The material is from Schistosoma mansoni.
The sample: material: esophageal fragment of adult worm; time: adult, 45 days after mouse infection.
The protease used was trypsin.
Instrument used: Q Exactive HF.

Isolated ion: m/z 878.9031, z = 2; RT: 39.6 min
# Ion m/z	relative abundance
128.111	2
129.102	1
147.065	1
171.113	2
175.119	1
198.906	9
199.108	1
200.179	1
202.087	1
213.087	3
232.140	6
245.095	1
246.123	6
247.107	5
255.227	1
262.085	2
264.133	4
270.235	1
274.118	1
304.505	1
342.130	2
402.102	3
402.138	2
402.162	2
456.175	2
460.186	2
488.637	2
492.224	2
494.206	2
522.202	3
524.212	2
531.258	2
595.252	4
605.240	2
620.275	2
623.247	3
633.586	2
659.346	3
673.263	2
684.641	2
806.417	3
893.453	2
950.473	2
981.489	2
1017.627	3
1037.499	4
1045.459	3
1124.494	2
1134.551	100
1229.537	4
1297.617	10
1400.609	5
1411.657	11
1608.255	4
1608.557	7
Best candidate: TPM[Oxidation]NYPSGSFGPTTAGR
Reliability: confident, 99%
Modified residues: oxidation on M3
Mass error: +1.7 ppm
Bonds covered: 11 of 16
Observed mass: 1755.792 Da
Order not shown by the fragments: T1-P2, G11-A15
Labelled peaks: [(175.119, "y_1+"), (232.140, "y_2+"), (659.346, "y_7+"), (806.417, "y_8+"), (893.453, "y_9+"), (950.473, "y_10+"), (1037.499, "y_11+"), (1134.551, "y_12+"), (1297.617, "y_13+"), (1411.657, "y_14+"), (199.108, "b_2+"), (460.186, "b_4+"), (623.247, "b_5+"), (605.240, "b_5-H2O+"), (171.113, "a_2+"), (595.252, "a_5+"), (245.095, "internal PM[Oxidation]"), (262.085, "internal M[Oxidation]N"), (522.202, "internal PM[Oxidation]NY")]